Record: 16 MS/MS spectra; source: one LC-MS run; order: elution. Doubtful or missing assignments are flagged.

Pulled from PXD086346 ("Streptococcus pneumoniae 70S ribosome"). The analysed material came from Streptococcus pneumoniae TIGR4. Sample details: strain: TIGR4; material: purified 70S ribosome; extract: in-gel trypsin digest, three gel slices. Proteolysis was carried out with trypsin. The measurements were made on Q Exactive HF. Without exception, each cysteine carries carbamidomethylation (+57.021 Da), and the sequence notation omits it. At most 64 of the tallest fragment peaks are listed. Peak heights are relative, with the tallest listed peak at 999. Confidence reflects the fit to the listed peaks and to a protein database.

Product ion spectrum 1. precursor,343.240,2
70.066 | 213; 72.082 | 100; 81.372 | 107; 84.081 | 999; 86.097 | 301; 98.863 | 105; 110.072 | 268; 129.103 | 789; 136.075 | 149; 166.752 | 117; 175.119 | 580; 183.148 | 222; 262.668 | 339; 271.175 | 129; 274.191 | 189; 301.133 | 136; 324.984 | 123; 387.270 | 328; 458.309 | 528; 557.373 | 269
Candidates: unassigned

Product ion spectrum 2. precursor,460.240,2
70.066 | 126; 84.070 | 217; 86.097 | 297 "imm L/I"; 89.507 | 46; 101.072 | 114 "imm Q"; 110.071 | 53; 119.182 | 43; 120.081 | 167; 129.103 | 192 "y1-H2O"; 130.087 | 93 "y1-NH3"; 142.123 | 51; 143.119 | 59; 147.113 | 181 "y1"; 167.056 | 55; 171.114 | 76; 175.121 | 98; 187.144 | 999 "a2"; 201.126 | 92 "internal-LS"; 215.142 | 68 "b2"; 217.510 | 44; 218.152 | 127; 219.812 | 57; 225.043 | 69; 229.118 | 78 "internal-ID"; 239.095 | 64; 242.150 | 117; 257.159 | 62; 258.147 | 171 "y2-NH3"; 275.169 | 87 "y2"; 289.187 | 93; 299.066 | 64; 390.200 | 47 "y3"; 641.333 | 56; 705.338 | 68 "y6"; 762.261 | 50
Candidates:
#1 TIDLSDQK (confidence 0.65)

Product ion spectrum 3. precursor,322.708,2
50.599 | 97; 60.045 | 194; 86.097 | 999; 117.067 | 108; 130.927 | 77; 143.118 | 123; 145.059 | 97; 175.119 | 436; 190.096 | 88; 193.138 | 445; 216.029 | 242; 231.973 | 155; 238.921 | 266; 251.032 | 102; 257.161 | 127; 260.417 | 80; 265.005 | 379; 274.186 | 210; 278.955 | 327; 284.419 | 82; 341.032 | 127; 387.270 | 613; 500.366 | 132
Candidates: no reliable match

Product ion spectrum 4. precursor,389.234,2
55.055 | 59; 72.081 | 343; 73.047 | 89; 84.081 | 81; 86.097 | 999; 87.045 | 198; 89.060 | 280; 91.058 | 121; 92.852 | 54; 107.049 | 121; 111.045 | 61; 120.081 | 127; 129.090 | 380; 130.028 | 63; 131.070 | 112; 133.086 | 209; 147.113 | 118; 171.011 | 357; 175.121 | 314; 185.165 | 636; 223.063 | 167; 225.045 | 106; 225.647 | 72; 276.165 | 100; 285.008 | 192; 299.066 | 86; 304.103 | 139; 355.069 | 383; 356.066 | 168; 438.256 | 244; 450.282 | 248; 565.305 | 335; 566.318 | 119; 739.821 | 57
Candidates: unknown

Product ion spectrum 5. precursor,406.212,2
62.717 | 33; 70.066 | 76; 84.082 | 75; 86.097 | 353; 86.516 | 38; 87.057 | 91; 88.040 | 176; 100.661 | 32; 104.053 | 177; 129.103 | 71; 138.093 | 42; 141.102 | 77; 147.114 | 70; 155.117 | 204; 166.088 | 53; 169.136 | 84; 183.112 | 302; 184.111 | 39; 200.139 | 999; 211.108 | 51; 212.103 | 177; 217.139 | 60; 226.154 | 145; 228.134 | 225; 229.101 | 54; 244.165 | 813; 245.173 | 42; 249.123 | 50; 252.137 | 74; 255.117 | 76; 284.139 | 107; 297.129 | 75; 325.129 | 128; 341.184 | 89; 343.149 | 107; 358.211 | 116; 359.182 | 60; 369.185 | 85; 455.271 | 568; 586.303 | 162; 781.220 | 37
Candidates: no confident match

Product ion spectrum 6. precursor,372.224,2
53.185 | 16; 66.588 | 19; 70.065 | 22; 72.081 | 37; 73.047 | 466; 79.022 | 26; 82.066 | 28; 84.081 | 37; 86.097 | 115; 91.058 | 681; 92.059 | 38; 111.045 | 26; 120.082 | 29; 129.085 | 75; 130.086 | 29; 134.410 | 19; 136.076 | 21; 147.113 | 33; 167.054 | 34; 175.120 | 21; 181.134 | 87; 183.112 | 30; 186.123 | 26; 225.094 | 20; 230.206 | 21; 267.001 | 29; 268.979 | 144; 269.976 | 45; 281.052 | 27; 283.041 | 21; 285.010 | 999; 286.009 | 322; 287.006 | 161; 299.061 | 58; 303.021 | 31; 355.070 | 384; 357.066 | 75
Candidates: unknown

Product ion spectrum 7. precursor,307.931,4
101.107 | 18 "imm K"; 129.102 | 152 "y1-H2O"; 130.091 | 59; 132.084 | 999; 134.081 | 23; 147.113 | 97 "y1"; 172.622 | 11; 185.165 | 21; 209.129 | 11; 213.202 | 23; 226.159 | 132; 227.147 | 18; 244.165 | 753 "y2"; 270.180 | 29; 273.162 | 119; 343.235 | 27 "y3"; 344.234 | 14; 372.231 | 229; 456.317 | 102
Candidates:
#1 [Acetyl]-VSRFSGIPVPK (confidence 0.60)

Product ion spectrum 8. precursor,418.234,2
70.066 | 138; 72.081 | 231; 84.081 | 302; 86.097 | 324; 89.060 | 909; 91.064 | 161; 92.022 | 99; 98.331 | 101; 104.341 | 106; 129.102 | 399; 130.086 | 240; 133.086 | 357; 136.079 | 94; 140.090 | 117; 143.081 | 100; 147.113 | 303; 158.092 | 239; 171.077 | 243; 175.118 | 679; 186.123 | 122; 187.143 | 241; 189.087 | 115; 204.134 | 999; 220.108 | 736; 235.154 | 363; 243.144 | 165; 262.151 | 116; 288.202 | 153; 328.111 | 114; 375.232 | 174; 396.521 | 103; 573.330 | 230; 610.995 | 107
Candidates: unidentified

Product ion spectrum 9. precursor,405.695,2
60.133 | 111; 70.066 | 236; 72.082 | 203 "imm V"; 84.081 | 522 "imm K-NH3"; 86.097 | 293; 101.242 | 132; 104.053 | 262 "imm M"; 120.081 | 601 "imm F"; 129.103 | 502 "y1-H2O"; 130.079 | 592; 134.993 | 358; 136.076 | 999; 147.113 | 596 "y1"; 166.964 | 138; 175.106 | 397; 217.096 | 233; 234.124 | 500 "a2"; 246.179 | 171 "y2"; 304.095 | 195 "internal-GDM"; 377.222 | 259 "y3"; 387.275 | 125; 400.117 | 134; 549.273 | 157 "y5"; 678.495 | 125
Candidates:
#1 NFGDMVK (confidence 0.75)

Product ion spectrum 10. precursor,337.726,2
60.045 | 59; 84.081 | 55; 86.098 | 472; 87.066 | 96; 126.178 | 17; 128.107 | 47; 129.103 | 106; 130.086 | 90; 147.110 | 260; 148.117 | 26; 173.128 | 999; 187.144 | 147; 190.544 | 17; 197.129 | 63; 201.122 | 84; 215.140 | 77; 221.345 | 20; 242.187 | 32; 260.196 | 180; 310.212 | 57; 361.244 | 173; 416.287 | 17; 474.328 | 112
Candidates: not identified

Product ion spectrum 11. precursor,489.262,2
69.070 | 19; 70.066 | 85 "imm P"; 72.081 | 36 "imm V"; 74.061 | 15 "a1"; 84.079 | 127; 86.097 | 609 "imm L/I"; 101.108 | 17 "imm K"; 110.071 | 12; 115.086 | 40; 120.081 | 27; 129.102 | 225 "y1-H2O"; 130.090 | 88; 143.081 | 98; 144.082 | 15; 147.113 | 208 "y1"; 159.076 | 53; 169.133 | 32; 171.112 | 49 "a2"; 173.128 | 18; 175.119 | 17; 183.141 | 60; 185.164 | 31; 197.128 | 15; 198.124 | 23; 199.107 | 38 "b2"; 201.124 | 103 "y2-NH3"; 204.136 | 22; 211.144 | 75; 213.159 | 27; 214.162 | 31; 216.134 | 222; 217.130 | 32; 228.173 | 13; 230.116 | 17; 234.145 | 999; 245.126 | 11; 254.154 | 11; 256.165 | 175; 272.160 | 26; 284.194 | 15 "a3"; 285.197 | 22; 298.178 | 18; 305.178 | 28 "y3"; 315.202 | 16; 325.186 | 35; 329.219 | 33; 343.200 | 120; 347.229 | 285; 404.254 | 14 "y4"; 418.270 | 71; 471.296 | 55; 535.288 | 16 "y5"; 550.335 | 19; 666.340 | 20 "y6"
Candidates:
#1 TPIMMVSAK (confidence 0.85)
Cleavages seen: 6 of 8; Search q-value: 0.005; Order not fixed by the main ion series: T1-P2, S7-A8

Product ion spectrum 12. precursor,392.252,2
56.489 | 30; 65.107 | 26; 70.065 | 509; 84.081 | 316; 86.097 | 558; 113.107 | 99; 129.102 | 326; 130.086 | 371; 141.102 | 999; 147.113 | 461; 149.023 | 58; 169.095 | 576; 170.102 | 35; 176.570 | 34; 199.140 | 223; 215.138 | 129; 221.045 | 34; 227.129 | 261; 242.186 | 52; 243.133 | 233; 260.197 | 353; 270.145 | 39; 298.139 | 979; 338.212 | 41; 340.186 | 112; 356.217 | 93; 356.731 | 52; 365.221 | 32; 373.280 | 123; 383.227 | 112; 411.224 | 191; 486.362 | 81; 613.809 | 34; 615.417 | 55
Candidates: none found

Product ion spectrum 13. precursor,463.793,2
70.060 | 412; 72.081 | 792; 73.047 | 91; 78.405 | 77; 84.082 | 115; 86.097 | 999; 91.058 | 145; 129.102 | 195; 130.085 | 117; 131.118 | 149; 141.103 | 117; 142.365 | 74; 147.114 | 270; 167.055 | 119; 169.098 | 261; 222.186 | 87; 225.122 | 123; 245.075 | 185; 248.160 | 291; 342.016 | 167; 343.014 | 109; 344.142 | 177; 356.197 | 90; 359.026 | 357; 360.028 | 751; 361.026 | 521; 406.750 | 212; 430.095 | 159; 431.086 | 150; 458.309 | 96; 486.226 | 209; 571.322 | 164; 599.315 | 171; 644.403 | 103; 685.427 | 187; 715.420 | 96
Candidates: not identified

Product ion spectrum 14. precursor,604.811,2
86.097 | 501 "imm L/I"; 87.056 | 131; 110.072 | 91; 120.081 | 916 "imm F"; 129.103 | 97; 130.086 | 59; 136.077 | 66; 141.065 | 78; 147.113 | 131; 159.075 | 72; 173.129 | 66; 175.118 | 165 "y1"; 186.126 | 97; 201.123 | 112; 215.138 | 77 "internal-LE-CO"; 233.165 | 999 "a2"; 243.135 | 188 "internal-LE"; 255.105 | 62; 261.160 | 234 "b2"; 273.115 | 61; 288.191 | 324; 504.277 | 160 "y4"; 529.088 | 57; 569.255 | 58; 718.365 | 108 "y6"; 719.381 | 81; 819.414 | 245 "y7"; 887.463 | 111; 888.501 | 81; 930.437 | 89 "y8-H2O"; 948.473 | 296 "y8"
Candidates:
#1 FLETDVSEIR (confidence 0.90)
Cleavages seen: 5 of 9; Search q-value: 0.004; Order not fixed by the main ion series: F1-L2, D5-V6, S7-I9

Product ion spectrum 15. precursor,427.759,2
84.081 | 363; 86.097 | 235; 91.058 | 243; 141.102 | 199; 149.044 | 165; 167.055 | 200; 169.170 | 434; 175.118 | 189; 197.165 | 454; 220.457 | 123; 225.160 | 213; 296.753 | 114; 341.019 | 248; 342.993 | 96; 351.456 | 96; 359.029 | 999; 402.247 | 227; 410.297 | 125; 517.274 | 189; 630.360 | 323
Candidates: not identified

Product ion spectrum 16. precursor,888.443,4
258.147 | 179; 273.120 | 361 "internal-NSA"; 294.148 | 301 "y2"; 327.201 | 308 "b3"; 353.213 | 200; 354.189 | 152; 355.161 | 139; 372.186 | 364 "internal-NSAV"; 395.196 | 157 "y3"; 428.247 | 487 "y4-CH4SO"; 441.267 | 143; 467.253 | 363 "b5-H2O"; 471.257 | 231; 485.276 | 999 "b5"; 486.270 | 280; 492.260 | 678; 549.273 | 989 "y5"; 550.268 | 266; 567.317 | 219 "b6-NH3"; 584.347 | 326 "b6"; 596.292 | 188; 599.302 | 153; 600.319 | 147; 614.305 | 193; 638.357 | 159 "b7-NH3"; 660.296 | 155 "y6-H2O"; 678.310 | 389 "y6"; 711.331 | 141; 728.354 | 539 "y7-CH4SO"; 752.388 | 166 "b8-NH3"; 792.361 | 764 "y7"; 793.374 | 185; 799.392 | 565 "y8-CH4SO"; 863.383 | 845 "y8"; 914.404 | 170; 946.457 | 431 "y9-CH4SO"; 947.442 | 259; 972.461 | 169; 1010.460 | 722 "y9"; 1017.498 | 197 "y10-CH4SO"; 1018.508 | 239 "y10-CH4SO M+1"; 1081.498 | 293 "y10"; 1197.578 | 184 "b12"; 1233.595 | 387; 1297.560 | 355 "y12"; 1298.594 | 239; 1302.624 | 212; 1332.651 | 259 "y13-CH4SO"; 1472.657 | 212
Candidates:
#1 VLNSAVANAENNFGLDKANLVVSEAFANEGPTM[Oxidation]K (confidence 0.90)
Cleavages seen: 13 of 33; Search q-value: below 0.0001; Order not fixed by the main ion series: V1-N3, S4-A5, A7-N12, F13-V22, S23-E24, G30-P31, M33-K34